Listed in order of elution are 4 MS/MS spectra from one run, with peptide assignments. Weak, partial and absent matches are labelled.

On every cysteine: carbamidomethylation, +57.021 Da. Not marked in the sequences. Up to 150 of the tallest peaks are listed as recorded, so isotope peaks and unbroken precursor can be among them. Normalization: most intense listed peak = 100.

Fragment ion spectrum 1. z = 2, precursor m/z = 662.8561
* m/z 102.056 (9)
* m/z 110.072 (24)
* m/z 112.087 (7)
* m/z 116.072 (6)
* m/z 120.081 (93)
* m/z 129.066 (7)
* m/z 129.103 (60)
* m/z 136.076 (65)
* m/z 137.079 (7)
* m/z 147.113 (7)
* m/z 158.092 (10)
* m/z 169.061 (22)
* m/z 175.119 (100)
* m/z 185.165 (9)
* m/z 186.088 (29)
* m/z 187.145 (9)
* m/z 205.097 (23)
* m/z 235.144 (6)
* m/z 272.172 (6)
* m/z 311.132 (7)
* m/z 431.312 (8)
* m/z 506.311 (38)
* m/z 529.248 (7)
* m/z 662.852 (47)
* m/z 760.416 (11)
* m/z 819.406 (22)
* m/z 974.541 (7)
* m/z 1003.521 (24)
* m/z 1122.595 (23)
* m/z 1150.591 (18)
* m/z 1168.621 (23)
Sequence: FGETIRDALFR - 90%
Modified residues: none; Bond coverage: 4 of 10; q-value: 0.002; Precursor neutral mass: 1323.698 Da
Marked peaks:
m/z 102.056: Imm-E
m/z 112.087: Imm-R-NH3
m/z 120.081: Imm-F
m/z 158.092: y1-NH3
m/z 175.119: y1
m/z 205.097: b2
m/z 506.311: y4
m/z 662.852: parent²⁺
m/z 760.416: y6-NH3
m/z 819.406: b7
m/z 974.541: y8-NH3
m/z 1003.521: b9
m/z 1122.595: a10
m/z 1150.591: b10

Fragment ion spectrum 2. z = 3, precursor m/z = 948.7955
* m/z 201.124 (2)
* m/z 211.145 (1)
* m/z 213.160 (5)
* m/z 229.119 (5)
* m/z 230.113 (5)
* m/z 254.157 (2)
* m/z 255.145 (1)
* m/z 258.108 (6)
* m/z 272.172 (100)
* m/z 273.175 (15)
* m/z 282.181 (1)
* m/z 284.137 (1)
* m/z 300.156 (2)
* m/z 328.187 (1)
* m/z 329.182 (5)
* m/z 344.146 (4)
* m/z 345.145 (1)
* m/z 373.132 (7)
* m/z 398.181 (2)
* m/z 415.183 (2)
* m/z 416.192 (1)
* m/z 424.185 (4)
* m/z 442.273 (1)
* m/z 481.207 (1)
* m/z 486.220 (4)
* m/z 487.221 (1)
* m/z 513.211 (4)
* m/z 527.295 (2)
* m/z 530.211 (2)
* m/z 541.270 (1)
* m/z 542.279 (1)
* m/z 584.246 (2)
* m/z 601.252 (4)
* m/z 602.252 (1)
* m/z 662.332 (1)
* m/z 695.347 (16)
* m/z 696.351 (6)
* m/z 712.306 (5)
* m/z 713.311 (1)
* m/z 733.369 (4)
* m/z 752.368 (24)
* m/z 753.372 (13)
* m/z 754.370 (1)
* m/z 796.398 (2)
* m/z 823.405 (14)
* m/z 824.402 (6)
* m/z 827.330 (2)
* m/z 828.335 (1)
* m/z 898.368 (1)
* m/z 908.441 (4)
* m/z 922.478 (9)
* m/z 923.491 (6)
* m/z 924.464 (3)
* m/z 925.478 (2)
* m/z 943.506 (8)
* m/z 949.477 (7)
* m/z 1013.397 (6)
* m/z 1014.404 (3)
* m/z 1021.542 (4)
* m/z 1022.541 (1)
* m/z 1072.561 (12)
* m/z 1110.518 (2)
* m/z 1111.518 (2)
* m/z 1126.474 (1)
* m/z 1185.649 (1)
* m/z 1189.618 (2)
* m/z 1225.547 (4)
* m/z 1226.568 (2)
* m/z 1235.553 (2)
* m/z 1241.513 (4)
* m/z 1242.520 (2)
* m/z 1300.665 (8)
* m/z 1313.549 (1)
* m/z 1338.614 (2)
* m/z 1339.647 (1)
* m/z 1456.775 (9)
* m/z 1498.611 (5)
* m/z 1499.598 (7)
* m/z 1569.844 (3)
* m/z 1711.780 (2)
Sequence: IVPWNDAQDADLDAADLVVAGPGPGDPR - 90%
Modified residues: none; Bond coverage: 12 of 27; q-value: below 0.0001; Precursor neutral mass: 2843.365 Da
Marked peaks:
m/z 201.124: internal DL-CO
m/z 213.160: b2
m/z 229.119: internal DL
m/z 255.145: y2-NH3
m/z 258.108: internal DAA
m/z 272.172: y2
m/z 273.175: y2+i
m/z 284.137: internal PW
m/z 300.156: internal ADL
m/z 328.187: internal DLV
m/z 344.146: internal DLD
m/z 398.181: internal PWN
m/z 415.183: internal DADL
m/z 424.185: internal PGPGD
m/z 513.211: internal PWND
m/z 541.270: y5
m/z 584.246: internal PWNDA
m/z 695.347: y7
m/z 696.351: y7+i
m/z 712.306: internal PWNDAQ
m/z 713.311: internal PWNDAQ+i
m/z 752.368: y8
m/z 753.372: y8+i
m/z 754.370: y8+2i
m/z 796.398: b7
m/z 823.405: y9
m/z 824.402: y9+i
m/z 922.478: y10
m/z 924.464: b8
m/z 1021.542: y11
m/z 1022.541: y11+i
m/z 1110.518: b10
m/z 1111.518: b10+i
m/z 1225.547: b11

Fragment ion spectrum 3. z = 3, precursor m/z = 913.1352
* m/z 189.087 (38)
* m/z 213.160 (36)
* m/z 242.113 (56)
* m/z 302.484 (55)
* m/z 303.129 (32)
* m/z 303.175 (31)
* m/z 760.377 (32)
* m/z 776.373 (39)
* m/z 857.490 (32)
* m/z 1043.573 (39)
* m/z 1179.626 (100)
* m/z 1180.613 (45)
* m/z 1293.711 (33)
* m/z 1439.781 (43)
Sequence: TSASGSLVDFGLYFLHNAQALIEAGR - 60% or something unlisted - 40%
Precursor neutral mass: 2736.384 Da
Marked peaks:
m/z 189.087: b2
m/z 213.160: internal LV
m/z 242.113: b3-H2O
m/z 303.129: internal SASG
m/z 303.175: y3
m/z 857.490: y8
m/z 1179.626: y11
m/z 1439.781: y13

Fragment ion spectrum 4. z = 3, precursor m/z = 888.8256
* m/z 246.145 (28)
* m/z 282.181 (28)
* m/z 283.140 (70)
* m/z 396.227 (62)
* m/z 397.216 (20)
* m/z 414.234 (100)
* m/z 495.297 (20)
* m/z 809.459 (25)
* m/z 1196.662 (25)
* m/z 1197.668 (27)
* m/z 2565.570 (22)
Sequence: VALTALQELAADLYAGGVVPANLPALN - 60% or something unlisted - 40%
Precursor neutral mass: 2663.455 Da
Marked peaks:
m/z 246.145: y2
m/z 282.181: internal LPA
m/z 283.140: internal PAN
m/z 396.227: y4-H2O
m/z 397.216: y4-NH3
m/z 414.234: y4
m/z 809.459: y8
m/z 1196.662: b12
m/z 1197.668: b12+i

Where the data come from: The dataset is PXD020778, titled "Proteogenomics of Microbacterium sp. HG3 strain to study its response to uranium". The sample was taken from Microbacterium sp. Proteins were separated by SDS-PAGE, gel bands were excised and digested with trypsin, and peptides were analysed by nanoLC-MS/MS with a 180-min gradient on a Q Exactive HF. Conditions of this sample: strain: HG3. The digestion used trypsin. Note that the instrument was Q Exactive HF.